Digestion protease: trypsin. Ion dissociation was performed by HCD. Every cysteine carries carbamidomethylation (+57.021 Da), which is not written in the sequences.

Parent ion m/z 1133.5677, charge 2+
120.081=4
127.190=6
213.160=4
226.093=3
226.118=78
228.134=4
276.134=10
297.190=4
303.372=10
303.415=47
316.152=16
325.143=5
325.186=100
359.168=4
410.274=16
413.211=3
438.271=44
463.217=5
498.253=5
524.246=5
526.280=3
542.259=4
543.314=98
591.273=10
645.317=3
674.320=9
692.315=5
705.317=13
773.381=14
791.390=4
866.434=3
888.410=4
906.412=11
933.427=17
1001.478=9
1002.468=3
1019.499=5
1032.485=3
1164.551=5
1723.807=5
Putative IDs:
- SDIFQTVDLYEGQNIPQVIS [probable, 90%]
Modifications: none | Matched intensity: 59% | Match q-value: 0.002
Identified fragments:
  120.081 immonium F
  316.152 b3
  325.186 internal NIP
  413.211 internal GQNI
  438.271 internal IPQV
  463.217 b4
  526.280 y5-17
  543.314 y5
  591.273 b5
  674.320 b6-18
  692.315 b6
  773.381 b7-18
  791.390 b7
  888.410 b8-18
  906.412 b8
  1001.478 b9-18
  1002.468 b9-17
  1019.499 b9
  1164.551 b10-18
  1723.807 b15